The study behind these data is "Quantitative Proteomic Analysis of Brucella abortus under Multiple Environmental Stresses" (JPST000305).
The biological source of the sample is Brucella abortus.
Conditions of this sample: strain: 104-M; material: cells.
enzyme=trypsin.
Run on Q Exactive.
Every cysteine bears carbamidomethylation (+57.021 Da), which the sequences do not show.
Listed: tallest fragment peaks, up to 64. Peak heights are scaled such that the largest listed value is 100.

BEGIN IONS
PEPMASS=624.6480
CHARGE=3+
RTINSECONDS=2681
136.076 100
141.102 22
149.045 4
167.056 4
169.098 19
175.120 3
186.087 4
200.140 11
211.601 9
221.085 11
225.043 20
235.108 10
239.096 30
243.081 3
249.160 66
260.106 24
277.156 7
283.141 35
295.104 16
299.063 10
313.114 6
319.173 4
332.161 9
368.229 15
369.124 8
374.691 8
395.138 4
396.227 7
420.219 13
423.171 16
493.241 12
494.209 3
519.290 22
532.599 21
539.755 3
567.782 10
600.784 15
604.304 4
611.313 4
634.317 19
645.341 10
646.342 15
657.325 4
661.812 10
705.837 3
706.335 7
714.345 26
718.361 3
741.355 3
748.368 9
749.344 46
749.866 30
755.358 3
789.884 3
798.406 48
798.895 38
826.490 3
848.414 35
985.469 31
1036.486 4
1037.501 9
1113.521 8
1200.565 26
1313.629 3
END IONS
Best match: YLPANISQHVDDVTGSR
ID confidence: 0.99
Alternatives: nothing close
Mods: none; Chemical formula: C80H126N24O28; Monoisotopic mass: 1870.9173 Da; Precursor mass error: +2.6 ppm; Explained intensity: 65%; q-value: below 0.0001; Protein match: Delta-aminolevulinic acid dehydratase (hemB, Q57DZ2); Species: Brucella abortus; Order taken from the database: Y1-L2, G15-S16
Identified fragments: 136.076 is immonium Y, 141.102 is internal-PA-CO, 169.098 is internal-PA, 175.120 is y1, 186.087 is internal-AN, 249.160 is a2, 277.156 is b2, 283.141 is internal-PAN, 319.173 is y3, 396.227 is internal-LPAN, 420.219 is y4, 493.241 is y9^2, 519.290 is y5, 532.599 is y15^3, 600.784 is y11^2, 611.313 is internal-PANISQ, 634.317 is y6, 657.325 is y12^2, 705.837 is y13-NH3^2, 714.345 is y13^2, 718.361 is b13-NH3^2, 741.355 is y14-NH3^2, 749.344 is y7, 749.866 is y14^2, 789.884 is y15-NH3^2, 798.406 is y15^2, 848.414 is y8, 985.469 is y9, 1113.521 is y10, 1200.565 is y11, 1313.629 is y12